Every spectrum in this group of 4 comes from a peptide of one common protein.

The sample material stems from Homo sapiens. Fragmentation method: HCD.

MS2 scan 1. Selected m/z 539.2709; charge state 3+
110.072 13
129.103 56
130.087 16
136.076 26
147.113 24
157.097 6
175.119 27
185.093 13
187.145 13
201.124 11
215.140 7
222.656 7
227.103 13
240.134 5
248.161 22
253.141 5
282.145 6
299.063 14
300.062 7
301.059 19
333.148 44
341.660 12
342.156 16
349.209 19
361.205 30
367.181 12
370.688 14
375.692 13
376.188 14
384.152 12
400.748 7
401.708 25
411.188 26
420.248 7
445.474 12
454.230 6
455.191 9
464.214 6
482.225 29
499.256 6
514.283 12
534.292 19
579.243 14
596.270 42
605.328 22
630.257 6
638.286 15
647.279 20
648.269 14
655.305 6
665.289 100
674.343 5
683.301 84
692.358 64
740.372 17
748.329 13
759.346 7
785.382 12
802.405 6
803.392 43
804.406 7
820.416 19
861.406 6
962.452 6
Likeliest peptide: PPSEANSIQSANATTK (confidence 99%)
Annotation:
665.29 b7-H2O
683.30 b7
692.36 y7
129.10 y1-H2O
803.39 y8-NH3
596.27 b6
482.23 b5
411.19 b4
401.71 y8-H2O^2
147.11 y1
605.33 y6
248.16 y2
349.21 y3
534.29 y5
820.42 y8
130.09 y1-NH3
579.24 b6-NH3
185.09 int. PS
201.12 int. SI
420.25 y4
802.41 y8-H2O
464.21 b5-H2O
282.15 b3
157.10 int. PS-CO
655.31 a7
454.23 a5
674.34 y7-H2O

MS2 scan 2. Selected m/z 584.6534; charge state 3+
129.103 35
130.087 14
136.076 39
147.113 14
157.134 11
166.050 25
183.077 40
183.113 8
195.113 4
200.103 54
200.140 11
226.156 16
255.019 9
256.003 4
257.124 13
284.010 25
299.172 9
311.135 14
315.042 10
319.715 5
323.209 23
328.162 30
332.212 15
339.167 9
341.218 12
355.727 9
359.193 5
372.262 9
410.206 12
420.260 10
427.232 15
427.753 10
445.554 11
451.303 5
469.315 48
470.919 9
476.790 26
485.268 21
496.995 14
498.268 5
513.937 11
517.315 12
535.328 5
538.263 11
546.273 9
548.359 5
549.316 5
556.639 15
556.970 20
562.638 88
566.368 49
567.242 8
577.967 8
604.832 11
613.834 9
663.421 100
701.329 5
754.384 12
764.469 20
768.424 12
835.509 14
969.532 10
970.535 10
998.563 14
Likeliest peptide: AQQVAQQYATPPPPKK (confidence 99%)
Annotation:
663.42 y6
200.10 b2
566.37 y5
469.32 y4
183.08 b2-NH3
136.08 imm. Y
129.10 y1-H2O
328.16 b3
323.21 int. PPK
764.47 y7
226.16 int. PK
332.21 y6^2
427.23 b4
835.51 y8
998.56 y9
130.09 y1-NH3
147.11 y1
311.14 b3-NH3
257.12 int. QQ
517.32 int. PPPPK
768.42 y14-NH3^2
754.38 b7
410.21 b4-NH3
420.26 int. PPPK
372.26 y3
299.17 int. QVA
498.27 b5
451.30 y4-H2O
195.11 int. PP

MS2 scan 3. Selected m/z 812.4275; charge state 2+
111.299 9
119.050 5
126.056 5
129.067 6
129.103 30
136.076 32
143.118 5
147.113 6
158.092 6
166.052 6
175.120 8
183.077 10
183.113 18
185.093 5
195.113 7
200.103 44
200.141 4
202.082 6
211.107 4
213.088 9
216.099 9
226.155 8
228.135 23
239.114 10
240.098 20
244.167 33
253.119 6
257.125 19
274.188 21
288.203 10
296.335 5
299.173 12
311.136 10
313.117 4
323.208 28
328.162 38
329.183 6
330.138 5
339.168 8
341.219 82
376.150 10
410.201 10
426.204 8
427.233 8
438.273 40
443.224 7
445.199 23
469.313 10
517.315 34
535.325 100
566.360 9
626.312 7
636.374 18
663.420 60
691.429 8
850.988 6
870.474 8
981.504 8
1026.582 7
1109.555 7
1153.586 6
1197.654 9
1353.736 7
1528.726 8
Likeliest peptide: AQQVAQQYATPPPPK (confidence 99%)
Annotation:
535.33 y5
341.22 y3
200.10 b2
438.27 y4
328.16 b3
244.17 y2
136.08 imm. Y
129.10 y1-H2O
323.21 y3-H2O
228.14 int. QV
257.13 int. QQ
636.37 y6
299.17 int. QVA
183.08 b2-NH3
311.14 b3-NH3
410.20 b4-NH3
226.16 y2-H2O
981.50 y9-NH3
870.47 y8
427.23 b4
195.11 int. PP
147.11 y1
200.14 int. QV-CO

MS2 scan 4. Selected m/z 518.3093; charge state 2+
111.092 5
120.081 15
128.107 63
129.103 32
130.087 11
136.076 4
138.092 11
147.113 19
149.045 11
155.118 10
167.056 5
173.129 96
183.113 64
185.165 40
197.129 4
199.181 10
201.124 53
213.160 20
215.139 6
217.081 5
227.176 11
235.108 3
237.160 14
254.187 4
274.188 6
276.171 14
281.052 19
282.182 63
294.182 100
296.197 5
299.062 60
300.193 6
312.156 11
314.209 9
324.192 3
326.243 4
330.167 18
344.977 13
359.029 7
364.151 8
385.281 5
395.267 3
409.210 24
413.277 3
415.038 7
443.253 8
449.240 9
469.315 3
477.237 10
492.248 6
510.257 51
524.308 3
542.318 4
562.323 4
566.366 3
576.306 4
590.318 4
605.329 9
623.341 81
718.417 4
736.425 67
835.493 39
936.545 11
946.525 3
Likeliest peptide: VTVIITDFK (confidence 99%)
Annotation:
294.18 y2
173.13 a2
623.34 y5
736.43 y6
183.11 b2-H2O
282.18 b3-H2O
201.12 b2
510.26 y4
185.17 int. VI-CO
835.49 y7
129.10 y1-H2O
409.21 y3
213.16 int. VI
147.11 y1
330.17 int. ITD
120.08 imm. F
276.17 y2-H2O
936.55 y8
130.09 y1-NH3
227.18 int. II
312.16 int. ITD-H2O
199.18 int. II-CO
477.24 int. ITDF
314.21 int. TVI
605.33 y5-H2O
364.15 int. TDF
443.25 int. IITD
300.19 b3
215.14 int. IT
492.25 y4-H2O
296.20 int. TVI-H2O
385.28 a4
217.08 int. TD
326.24 int. VII
718.42 y6-H2O
197.13 int. IT-H2O
395.27 b4-H2O
413.28 b4

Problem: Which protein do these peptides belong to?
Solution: RING1 and YY1-binding protein (RYBP, Q8N488).

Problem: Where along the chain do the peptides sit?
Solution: AQQVAQQYATPPPPK (63-77), AQQVAQQYATPPPPKK (63-78), PPSEANSIQSANATTK (121-136), VTVIITDFK (166-174).

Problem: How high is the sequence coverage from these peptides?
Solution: They account for 41 of the protein's 228 residues (18%).